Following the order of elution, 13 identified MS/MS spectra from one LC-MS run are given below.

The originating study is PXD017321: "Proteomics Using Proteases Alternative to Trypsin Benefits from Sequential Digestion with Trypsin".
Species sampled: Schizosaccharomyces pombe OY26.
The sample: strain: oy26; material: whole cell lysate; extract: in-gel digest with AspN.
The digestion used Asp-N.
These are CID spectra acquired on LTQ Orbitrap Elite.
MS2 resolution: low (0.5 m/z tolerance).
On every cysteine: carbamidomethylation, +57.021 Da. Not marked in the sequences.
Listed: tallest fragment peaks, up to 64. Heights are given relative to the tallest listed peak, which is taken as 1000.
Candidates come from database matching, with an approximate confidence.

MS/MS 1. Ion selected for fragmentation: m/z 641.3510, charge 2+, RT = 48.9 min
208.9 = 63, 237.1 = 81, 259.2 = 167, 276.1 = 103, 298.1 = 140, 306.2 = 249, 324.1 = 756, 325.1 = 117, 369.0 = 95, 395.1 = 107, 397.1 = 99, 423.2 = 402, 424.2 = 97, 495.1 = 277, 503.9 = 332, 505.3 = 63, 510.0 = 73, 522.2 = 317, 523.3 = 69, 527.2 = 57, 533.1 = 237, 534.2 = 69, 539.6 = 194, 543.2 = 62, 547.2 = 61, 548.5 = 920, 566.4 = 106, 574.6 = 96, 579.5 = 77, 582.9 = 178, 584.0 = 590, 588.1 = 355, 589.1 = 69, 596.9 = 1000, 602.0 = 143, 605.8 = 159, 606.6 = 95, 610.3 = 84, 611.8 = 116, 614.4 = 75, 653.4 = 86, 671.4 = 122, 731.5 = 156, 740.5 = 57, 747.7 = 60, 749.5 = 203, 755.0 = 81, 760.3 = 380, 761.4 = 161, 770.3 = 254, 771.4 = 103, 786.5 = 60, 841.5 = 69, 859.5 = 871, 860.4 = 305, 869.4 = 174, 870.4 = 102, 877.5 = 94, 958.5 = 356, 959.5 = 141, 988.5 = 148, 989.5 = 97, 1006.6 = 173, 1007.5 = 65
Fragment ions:
276.1 y2 +WA
533.1 y4 +KE
760.3 y6 +KV
859.5 y7 +V
958.5 y8 +V
548.5 y9^2+ +H
584.0 y10^2+ +A
324.1 b3 +DAH
423.2 b4 +V
522.2 b5 +V
749.5 b7 +KV
877.5 b8 +K
1006.6 b9 +E
503.9 b9^2+
596.9 b10^2+ +W
614.4 y5-H2O
841.5 y7-H2O
988.5 b9-H2O
395.1 a4
424.2 b4 isotope
523.3 b5 isotope
534.2 y4 isotope
761.4 y6 isotope
860.4 y7 isotope
959.5 y8 isotope
1007.5 b9 isotope
Sequence: DAHVVKVKEWA
Est. probability: 0.99

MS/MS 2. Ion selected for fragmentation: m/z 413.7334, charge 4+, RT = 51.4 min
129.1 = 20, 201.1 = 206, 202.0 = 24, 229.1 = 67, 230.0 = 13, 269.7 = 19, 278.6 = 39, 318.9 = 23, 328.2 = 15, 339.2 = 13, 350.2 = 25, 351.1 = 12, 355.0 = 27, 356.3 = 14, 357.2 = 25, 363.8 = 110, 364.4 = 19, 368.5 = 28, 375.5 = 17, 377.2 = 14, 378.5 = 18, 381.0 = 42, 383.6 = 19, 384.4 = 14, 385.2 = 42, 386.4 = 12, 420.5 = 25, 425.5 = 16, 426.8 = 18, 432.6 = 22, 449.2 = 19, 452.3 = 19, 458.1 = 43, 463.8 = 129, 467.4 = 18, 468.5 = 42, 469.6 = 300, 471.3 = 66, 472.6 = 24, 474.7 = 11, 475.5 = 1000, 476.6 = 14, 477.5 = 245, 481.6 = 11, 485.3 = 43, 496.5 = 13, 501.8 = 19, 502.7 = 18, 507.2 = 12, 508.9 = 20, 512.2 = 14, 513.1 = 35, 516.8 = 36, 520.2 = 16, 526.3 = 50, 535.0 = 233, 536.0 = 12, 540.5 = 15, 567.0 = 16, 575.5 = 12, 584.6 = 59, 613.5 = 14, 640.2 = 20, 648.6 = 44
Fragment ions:
363.8 y6^2+
420.5 y7^2+ +L
477.5 y8^2+ +N
535.0 y9^2+ +D
648.6 y11^2+ +QV
475.5 y12^3+ +K
229.1 b2 +DI
357.2 b3 +K
485.3 b4 +Q
463.8 b8^2+
129.1 y1-H2O
201.1 a2
Sequence: DIKQVDNLLHNKSK
Est. probability: 0.99

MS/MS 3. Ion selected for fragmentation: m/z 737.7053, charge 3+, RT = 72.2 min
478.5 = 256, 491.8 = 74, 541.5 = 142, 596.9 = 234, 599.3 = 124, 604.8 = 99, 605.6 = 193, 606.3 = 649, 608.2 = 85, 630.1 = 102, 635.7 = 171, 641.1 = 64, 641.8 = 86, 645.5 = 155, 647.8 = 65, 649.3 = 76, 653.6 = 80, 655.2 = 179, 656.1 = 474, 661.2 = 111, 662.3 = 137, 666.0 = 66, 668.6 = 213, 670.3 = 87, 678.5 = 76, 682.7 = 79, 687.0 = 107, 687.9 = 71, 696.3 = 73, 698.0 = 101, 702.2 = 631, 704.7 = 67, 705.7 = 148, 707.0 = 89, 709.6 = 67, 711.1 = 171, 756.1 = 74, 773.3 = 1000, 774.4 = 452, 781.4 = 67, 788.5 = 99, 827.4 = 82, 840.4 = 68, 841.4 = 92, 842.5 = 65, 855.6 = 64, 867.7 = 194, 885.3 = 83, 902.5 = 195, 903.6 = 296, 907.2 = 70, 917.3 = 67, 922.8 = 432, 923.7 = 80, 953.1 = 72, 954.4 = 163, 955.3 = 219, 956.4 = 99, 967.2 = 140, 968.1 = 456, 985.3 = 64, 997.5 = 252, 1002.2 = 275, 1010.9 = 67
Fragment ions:
773.3 y8
902.5 y9 +E
840.4 b7
606.3 b10^2+ +KEL
655.2 b11^2+ +V
867.7 b15^2+
1010.9 b18^2+ +AES
774.4 y8 isotope
Sequence: DLPKQEEKELVEPPTAESTA
Est. probability: 0.90

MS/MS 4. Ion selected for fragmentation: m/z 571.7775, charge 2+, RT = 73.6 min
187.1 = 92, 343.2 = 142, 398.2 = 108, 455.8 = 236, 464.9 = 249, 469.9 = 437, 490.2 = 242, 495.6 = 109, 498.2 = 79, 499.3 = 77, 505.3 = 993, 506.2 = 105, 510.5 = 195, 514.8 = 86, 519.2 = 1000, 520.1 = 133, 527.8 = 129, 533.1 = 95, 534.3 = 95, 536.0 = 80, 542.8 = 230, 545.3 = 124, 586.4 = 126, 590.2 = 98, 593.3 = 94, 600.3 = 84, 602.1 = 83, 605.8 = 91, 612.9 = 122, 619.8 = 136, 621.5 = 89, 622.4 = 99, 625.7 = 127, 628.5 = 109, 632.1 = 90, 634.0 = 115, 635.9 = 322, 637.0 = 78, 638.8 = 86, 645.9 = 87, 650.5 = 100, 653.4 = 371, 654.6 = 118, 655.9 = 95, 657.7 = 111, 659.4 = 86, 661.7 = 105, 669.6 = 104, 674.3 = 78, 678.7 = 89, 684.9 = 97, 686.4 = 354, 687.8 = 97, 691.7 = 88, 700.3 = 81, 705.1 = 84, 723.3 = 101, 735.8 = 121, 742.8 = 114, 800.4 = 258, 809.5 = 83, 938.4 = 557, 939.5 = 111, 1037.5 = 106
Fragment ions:
653.4 y5
800.4 y6 +F
464.9 y7^2+ +Q
343.2 b3 +DVQ
809.5 b6 +FYR
938.4 b7 +E
469.9 b7^2+
1037.5 b8 +V
519.2 b8^2+
505.3 y8-H2O^2+
187.1 a2 or y2-H2O
490.2 y4 or b4
939.5 b7 isotope
Sequence: DVQFYREVS
Est. probability: 0.99

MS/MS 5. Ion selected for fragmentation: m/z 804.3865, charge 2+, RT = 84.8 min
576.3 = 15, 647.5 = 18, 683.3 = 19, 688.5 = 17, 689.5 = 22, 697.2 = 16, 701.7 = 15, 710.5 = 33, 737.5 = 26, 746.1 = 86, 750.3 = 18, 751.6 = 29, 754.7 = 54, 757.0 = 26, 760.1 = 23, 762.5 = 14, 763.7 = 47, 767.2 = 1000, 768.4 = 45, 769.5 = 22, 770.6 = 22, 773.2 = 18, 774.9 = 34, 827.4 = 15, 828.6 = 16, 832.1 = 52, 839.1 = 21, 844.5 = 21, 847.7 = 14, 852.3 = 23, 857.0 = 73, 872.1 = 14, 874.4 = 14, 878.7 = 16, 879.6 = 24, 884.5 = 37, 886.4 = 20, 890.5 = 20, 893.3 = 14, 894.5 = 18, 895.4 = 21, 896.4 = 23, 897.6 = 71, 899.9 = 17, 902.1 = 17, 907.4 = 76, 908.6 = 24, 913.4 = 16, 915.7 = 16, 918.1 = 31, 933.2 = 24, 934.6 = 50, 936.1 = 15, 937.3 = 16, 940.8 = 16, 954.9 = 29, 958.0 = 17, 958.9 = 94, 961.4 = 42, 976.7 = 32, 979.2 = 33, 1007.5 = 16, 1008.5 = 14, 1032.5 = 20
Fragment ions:
961.4 y8
1032.5 y9 +A
746.1 b13^2+
Sequence: DALLYAPCEKEEAV
Est. probability: 0.90

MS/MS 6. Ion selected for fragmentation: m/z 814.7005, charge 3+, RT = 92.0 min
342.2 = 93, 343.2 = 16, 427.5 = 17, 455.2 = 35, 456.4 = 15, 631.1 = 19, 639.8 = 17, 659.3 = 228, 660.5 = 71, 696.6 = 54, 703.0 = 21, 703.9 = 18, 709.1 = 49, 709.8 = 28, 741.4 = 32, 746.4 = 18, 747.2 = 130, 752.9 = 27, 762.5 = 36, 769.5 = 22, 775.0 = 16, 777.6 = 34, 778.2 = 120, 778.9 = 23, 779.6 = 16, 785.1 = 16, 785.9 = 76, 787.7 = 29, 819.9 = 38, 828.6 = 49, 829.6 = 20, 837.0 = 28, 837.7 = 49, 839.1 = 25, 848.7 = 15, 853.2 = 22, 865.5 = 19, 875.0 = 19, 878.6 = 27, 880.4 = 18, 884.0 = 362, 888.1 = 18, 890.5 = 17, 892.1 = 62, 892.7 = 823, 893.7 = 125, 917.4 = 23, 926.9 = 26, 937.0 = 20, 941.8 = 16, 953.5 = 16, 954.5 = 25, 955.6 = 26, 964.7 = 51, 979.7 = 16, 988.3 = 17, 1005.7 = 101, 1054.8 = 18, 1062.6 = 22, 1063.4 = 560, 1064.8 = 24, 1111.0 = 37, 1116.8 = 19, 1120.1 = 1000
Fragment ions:
659.3 y5
696.6 b13^2+
778.2 b14^2+ +Y
828.6 b15^2+ +T
892.7 b16^2+ +Q
1005.7 b18^2+ +PE
1063.4 b19^2+ +D
Sequence: DGVDNSHVSHTELYTQPEDIW
Est. probability: 0.90

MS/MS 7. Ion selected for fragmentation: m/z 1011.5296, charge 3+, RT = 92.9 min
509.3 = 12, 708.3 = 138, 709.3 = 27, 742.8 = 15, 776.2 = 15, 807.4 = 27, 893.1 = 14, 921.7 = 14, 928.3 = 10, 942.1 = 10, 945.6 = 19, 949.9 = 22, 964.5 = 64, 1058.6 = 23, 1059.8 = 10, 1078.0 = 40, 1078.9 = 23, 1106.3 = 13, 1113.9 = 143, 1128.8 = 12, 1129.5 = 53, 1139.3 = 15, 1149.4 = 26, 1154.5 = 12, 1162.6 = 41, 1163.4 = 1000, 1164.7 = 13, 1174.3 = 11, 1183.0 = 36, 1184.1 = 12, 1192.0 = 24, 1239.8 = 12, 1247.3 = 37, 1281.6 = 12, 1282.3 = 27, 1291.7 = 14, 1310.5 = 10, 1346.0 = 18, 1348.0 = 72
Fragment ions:
708.3 y7
807.4 y8 +V
1183.0 y23^2+
964.5 b19^2+
1078.0 b21^2+ +VE
1113.9 b22^2+ +A
1163.4 b23^2+ +V
1247.3 b25^2+ +PA
709.3 y7 isotope
Sequence: DQVAAAISPRNRSLTSTSAVEAVPASISAY
Est. probability: 0.90

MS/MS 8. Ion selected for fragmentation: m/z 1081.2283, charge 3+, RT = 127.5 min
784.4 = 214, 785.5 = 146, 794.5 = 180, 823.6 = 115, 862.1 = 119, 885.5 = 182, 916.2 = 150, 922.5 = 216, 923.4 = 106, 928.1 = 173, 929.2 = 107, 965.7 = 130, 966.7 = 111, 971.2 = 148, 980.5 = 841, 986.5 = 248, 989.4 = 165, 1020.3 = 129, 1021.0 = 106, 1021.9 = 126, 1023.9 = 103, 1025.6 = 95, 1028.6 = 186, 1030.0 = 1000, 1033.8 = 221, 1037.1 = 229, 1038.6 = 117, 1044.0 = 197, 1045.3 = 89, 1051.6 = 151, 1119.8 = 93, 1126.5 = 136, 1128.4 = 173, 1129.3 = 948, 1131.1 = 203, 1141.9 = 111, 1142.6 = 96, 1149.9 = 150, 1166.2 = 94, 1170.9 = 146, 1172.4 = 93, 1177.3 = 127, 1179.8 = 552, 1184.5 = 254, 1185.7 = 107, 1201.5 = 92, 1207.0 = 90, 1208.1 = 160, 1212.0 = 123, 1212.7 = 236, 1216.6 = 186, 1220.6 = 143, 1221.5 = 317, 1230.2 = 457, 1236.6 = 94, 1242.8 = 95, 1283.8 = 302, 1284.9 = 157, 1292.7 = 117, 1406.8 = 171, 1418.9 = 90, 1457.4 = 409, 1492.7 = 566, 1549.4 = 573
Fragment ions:
784.4 y7
885.5 y8 +T
986.5 y9 +T
1184.5 y11 +VV
1283.8 y12 +V
794.5 b7
922.5 b8 +Q
1216.6 b10 +FF
916.2 b16^2+
1030.0 b19^2+ +GAV
1406.8 b26^2+
1051.6 b9-H2O
923.4 b8 isotope
1284.9 y12 isotope
Sequence: DEHLSLVQFFKNSGIDGAVVVTTPQEVALQ
Est. probability: 0.90

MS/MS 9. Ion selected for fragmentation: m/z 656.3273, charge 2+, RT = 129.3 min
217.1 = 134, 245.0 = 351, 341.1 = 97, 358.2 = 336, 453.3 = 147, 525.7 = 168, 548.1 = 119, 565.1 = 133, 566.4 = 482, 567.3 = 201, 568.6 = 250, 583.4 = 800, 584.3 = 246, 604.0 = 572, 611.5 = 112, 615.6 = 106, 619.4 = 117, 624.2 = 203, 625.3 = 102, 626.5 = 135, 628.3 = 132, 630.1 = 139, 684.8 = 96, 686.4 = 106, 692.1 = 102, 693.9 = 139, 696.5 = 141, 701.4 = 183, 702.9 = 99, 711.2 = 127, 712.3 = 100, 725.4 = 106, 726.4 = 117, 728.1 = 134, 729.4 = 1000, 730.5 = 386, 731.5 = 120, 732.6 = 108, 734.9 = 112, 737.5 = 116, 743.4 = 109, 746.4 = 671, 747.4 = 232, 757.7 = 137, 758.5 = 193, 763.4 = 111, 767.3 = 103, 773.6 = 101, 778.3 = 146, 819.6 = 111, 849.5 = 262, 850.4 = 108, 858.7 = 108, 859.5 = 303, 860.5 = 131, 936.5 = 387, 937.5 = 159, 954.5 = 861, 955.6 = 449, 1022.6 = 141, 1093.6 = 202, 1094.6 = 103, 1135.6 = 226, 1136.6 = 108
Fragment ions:
453.3 y4
566.4 y5 +L
729.4 y6 +Y
954.5 y9 +PGA
245.0 b2 +DE
358.2 b3 +L
583.4 b6 +PGA
746.4 b7 +Y
859.5 b8 +L
1022.6 b9 +Y
1135.6 b10 +L
217.1 a2
567.3 y5 isotope
584.3 b6 isotope
730.5 y6 isotope
747.4 b7 isotope
860.5 b8 isotope
955.6 y9 isotope
1136.6 b10 isotope
Sequence: DELPGAYLYLAS
Est. probability: 0.99

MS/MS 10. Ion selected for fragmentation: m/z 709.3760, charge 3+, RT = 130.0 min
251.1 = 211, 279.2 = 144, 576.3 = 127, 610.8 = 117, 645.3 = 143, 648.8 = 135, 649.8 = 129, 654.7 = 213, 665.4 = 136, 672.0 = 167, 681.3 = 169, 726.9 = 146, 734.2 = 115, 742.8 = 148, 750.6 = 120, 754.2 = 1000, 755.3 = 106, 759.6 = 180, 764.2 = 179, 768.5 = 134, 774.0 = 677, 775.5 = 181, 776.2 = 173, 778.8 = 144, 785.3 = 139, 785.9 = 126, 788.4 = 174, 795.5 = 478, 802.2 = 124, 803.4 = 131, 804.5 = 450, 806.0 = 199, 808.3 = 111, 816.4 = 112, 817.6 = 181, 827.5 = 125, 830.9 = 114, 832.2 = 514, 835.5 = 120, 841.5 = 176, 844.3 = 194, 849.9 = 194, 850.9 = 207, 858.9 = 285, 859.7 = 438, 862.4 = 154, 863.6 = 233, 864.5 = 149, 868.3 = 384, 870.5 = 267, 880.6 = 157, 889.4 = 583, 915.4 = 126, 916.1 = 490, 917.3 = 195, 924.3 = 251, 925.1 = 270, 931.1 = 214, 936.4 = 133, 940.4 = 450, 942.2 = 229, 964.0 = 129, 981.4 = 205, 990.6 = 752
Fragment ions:
862.4 y7
645.3 y11^2+
868.3 y15^2+
279.2 b2 +DY
924.3 b8
576.3 b10^2+ +KV
832.2 b14^2+
889.4 b15^2+ +N
251.1 a2
775.5 b13^2+ or y13^2+
Sequence: DYLQGLFSKVLERLNTTE
Est. probability: 0.99

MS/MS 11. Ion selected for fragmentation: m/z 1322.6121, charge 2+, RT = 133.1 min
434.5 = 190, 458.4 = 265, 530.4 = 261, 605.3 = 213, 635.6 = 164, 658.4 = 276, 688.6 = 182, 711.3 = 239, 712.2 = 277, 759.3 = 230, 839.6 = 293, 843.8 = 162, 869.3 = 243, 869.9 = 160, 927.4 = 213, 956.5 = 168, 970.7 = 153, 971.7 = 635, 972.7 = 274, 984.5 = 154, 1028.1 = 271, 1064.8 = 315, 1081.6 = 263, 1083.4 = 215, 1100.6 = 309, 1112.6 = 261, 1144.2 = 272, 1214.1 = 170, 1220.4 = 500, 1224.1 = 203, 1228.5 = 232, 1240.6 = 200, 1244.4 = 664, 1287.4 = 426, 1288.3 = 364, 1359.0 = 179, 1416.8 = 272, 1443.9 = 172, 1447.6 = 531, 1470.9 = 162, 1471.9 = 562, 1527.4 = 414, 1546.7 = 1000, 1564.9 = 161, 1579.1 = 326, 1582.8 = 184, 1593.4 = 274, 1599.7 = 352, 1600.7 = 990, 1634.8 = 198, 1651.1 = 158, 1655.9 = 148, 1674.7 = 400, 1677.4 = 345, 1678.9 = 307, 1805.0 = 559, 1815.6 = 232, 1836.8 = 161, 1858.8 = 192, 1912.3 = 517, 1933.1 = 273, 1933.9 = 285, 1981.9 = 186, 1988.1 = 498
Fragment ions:
712.2 y6
1287.4 y11
1416.8 y12 +E
458.4 b4
658.4 b6 +SL
971.7 b9 +EAL
1228.5 b11 +QE
1470.9 b13 +EL
1599.7 b14 +E
1933.1 b17 +GFE
1081.6 b10-H2O
1582.8 b14-NH3
759.3 a7
972.7 b9 isotope
1288.3 y11 isotope
1933.9 b17 isotope
Sequence: DDKVSLEALQEELEGFEDYVQST
Est. probability: 0.90

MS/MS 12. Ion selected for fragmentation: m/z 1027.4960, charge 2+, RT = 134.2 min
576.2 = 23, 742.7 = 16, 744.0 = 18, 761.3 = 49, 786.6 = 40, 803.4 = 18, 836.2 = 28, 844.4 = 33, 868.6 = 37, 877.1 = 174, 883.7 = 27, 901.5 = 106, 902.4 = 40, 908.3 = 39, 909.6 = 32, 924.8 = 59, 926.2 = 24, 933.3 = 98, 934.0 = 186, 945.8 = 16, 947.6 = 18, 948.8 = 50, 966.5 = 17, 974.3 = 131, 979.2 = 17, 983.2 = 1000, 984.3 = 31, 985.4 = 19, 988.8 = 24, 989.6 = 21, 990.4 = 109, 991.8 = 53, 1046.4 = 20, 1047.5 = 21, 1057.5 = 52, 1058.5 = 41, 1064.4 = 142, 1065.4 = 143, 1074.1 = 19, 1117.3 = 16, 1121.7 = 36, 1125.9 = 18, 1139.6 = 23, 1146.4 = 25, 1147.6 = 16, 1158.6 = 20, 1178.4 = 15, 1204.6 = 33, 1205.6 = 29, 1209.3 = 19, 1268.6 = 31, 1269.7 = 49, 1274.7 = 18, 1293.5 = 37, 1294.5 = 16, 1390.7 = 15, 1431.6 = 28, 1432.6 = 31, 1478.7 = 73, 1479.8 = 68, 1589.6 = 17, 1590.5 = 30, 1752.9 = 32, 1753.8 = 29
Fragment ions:
933.3 y8
990.4 y9 +G
1146.4 y11 +GV
1293.5 y12 +F
1478.7 y14 +GQ
576.2 b5
761.3 b7 +GQ
908.3 b8 +F
1064.4 b10 +GV
1268.6 b12 +GF
1431.6 b13 +Y
1589.6 b15 +SA
1046.4 b10-H2O
1047.5 b10-NH3
1147.6 y11 isotope
1294.5 y12 isotope
1432.6 b13 isotope
1479.8 y14 isotope
Sequence: DISM(+15.99)IGQFGVGFYSAYLVA
Est. probability: 0.99

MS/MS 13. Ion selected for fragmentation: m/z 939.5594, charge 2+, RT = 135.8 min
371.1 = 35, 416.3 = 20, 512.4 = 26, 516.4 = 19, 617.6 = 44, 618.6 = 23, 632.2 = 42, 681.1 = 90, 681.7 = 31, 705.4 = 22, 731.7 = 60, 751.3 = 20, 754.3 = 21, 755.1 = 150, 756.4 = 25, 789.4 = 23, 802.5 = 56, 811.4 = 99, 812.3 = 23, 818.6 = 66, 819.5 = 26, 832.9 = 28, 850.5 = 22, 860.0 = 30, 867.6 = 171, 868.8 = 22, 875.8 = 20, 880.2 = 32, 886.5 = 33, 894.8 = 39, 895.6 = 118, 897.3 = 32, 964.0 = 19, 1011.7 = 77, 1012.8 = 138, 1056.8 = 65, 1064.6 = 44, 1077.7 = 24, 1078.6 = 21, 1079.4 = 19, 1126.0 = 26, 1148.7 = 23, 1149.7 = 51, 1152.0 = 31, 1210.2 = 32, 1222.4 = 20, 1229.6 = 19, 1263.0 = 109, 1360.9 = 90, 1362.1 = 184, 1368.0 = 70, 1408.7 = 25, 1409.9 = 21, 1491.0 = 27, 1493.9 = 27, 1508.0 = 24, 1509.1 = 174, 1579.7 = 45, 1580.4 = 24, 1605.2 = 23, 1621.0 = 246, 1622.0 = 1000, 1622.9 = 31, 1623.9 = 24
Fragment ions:
371.1 y4
1011.7 y10
512.4 b5
867.6 b8 +QNL
1077.7 b10 +PI
1148.7 b11 +A
1360.9 b13 +LV
1508.0 b14 +F
1621.0 b15 +L
850.5 b8-NH3
1491.0 b14-NH3
Sequence: DIALVQNLPIALVFLPAA
Est. probability: 0.90